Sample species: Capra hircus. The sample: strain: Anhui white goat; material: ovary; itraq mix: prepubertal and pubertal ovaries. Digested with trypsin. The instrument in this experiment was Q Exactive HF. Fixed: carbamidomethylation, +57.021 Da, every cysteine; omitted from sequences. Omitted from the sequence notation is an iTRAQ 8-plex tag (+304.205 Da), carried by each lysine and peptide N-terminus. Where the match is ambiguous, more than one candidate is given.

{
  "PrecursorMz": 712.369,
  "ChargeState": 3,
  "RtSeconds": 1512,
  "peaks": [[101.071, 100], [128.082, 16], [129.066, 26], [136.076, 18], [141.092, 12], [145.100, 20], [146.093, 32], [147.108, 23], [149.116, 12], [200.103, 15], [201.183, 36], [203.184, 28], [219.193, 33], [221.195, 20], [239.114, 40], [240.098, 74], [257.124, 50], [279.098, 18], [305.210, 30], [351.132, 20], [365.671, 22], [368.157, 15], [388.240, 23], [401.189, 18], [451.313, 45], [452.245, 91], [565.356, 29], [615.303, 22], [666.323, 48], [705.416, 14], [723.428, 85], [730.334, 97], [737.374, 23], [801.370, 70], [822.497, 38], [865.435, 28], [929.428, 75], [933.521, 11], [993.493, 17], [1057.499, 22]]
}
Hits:
* M[Oxidation]YDAQQQQVGTNK (99%)
Chemical formula: C76[13C]14H147N25[15N]2O30S
Theoretical neutral mass: 2134.0938 Da
Matched intensity: 63%
Bonds covered: 10 of 12
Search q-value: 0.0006
Order not shown by the fragments: G10-T11
Marked peaks: 101.071 [immonium Q], 730.334 [b3], 452.245 [b1], 723.428 [y4], 929.428 [b5], 801.370 [b4], 257.124 [internal QQ], 451.313 [y1], 822.497 [y5], 305.210 [cleaved tag], 565.356 [y2], 865.435 [b5-CH4SO], 737.374 [b4-CH4SO], 615.303 [b2], 1057.499 [b6], 136.076 [immonium Y], 279.098 [internal YD], 993.493 [b6-CH4SO], 200.103 [internal AQ], 705.416 [y4-H2O], 933.521 [y6-NH3]